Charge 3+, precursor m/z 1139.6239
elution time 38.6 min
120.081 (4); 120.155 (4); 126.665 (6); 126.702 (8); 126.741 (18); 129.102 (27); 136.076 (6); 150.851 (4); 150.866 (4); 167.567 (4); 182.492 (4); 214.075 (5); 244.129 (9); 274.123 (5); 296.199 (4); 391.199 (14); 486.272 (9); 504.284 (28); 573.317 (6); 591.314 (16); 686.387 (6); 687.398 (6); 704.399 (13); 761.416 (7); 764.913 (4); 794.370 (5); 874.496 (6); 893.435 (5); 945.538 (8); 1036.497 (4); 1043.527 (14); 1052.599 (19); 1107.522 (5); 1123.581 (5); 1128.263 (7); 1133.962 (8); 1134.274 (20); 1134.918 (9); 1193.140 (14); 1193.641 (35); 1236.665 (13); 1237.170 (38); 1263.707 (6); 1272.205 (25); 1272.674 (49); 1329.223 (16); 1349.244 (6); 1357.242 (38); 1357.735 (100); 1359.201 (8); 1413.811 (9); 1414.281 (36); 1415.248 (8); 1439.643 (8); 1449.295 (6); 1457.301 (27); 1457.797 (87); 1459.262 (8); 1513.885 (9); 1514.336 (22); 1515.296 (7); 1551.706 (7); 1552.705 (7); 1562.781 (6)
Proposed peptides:
1. FDKISIGLASPEAILAESRGEVLKPETINYR | very likely, 90%
Precursor error: +4.3 ppm
Explained intensity: 48%
Protein: DNA-directed RNA polymerase subunit beta' (rpoC, F0RA29)
Residues: 13-43
Species: Cellulophaga lytica
Precursor neutral mass: 3415.850 Da
Ions assigned: 120.081 -> immonium F | 136.076 -> immonium Y | 244.129 -> b4-17^2 | 391.199 -> b3 | 486.272 -> b4-18 | 504.284 -> b4 | 591.314 -> b5 | 686.387 -> b6-18 | 704.399 -> b6 | 761.416 -> b7 | 874.496 -> b8 | 945.538 -> b9 | 1133.962 -> p-17^3 | 1193.140 -> y21^2 | 1193.641 -> y21^2 M+1 | 1236.665 -> y22^2 | 1357.242 -> y25^2 | 1357.735 -> y25^2 M+1 | 1457.301 -> y27^2 | 1457.797 -> y27^2 M+1

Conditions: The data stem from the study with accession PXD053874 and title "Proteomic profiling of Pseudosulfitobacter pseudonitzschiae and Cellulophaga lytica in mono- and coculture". Species listed for the study: Cellulophaga lytica and Pseudosulfitobacter pseudonitzschiae. Recorded for this sample: material: cells from agar colonies; medium: RMAR agar (1.2% agar). Enzyme used for proteolysis: trypsin. Run on Orbitrap Exploris 480, fragmented with HCD.